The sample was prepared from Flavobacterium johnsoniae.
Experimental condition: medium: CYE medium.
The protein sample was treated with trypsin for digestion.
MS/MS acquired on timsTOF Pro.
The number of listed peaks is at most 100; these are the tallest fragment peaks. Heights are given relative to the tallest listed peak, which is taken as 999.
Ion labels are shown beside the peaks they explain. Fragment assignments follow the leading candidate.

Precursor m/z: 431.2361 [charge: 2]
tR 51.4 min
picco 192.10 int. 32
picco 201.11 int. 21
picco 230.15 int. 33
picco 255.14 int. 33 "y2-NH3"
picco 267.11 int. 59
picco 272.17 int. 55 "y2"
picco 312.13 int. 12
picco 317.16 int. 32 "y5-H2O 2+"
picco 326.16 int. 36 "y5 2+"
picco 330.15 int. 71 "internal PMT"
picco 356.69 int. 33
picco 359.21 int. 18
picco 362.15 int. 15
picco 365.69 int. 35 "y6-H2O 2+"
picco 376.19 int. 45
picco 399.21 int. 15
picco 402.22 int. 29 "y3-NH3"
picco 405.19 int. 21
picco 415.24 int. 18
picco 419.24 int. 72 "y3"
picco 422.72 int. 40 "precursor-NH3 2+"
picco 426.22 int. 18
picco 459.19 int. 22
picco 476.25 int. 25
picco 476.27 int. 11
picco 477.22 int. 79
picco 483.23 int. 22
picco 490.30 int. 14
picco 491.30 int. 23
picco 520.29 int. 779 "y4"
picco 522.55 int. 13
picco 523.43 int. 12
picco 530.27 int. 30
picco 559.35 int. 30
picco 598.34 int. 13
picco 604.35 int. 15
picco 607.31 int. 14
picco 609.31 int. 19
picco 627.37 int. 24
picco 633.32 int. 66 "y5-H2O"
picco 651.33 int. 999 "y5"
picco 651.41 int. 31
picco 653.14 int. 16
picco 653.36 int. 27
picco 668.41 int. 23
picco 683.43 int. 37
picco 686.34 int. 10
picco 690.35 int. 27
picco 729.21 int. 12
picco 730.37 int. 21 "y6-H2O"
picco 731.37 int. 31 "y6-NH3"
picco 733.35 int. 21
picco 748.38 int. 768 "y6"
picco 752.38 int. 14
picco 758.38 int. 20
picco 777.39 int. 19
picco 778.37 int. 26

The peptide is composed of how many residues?
It contains 7 residues.

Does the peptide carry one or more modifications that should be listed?
No, none to report.

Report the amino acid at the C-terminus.
R, arginine.

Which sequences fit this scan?
LPMTFPR
Match confidence: very strong

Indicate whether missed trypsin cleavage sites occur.
No missed sites.

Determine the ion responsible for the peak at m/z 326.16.
The peak at m/z 326.16 belongs to y5 2+, i.e. the last 5 residues (MTFPR), charge 2+.

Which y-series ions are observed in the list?
y2, y3, y4, y5 and y6.

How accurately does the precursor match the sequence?
The mass error is -0.2 ppm, as the calculated m/z is 431.2362.